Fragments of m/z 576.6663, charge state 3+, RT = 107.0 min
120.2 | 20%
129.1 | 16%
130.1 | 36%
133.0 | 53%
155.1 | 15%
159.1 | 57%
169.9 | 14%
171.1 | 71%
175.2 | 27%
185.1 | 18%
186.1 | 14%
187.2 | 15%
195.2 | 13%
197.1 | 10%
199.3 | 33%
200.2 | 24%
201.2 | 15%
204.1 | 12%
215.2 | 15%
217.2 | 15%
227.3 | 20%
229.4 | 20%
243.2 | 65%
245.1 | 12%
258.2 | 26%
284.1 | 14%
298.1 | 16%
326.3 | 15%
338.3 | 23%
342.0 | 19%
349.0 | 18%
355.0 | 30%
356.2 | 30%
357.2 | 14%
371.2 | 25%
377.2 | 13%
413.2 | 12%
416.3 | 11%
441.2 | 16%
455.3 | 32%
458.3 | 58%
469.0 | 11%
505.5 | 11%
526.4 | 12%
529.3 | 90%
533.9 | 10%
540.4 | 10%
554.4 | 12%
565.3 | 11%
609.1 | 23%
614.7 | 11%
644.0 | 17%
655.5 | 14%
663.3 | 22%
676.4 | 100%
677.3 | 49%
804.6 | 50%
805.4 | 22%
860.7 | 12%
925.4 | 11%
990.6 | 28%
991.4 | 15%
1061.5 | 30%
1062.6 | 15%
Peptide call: VVIELLAWQFASPVR
Confidence: confident
PTMs: none
Theoretical neutral mass: 1726.9770 Da
Bonds covered: 11 of 14
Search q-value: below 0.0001
From protein: Fatty acid synthase (MSMEI_4637, I7GCU8)
Position in protein: 1664-1678
Protein's organism: Mycolicibacterium smegmatis
Neutral mass: 1726.977 Da
Stretches of unproven order: I3-E4, P13-V14
Annotation:
- y1, 175.2
- y3, 371.2
- y4, 458.3
- y5, 529.3
- y6, 676.4
- y7, 804.6
- y8, 990.6
- y9, 1061.5
- b2, 199.3
- b4, 441.2
- b5, 554.4
- a2, 171.1
- a5, 526.4
- immonium F, 120.2
- immonium W, 159.1
- y6 13C, 677.3
- y7 13C, 805.4
- y8 13C, 991.4
- y9 13C, 1062.6

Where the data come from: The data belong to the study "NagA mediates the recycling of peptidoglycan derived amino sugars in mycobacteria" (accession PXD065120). The sample was prepared from Mycolicibacterium smegmatis. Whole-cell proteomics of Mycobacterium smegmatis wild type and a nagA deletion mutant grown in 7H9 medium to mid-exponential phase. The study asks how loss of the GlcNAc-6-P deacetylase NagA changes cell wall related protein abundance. Sample conditions: material: whole cells; medium: Middlebrook 7H9; time: mid-exponential phase (OD600 0.8); genotype: wild type. Protease used: trypsin. The mass spectrometer used for acquisition was Orbitrap Fusion. The fragment scans are low resolution (about ±0.5 m/z).